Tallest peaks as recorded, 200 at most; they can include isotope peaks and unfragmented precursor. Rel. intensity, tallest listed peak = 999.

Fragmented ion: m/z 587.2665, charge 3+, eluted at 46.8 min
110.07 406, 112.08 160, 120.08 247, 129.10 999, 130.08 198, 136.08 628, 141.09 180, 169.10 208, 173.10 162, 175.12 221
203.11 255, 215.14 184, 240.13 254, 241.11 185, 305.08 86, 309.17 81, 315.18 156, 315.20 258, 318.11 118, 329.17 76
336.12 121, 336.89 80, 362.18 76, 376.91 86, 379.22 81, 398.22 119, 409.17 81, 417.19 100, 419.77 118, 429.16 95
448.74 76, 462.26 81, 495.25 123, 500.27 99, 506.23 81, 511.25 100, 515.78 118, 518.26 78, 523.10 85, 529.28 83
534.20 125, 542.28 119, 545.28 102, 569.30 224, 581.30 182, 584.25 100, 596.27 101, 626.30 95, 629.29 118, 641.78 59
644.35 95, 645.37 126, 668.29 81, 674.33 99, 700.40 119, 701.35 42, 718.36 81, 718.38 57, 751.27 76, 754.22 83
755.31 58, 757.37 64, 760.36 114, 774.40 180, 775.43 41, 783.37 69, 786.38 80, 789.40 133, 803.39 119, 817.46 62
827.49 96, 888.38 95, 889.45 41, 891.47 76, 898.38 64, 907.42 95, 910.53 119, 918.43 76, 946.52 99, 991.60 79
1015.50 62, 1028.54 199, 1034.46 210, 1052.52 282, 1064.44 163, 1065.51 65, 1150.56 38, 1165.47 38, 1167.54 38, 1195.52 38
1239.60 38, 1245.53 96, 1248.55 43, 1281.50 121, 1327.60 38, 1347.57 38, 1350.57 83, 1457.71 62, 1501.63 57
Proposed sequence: EKYGDDQFMEWRR
Assignment confidence: 90%
Modified residues: none | Source protein: 2,3-bisphosphoglycerate-dependent phosphoglycerate mutase (gpmA, Q8NTA5) | Position in protein: 105-117 | Observed mass: 1758.778 Da | Residues whose order the peaks leave open: E1-G4, Q7-R13
Peak assignments:
136.08 imm(Y)
240.13 b2-H2O
500.27 y3-NH3
641.78 y9(2+)
760.36 y5-NH3
907.42 y6-NH3
1052.52 y7
1167.54 y8

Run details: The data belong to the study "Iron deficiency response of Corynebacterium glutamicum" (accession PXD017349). Organism(s): Corynebacterium glutamicum ATCC 13032. Sample conditions: strain: ATCC 13032; genotype: wild type; material: cells; medium: glucose minimal medium; time: late exponential phase; treatment: regular iron; dose: 36 µM iron. Enzyme: trypsin. MS used: TripleTOF 6600.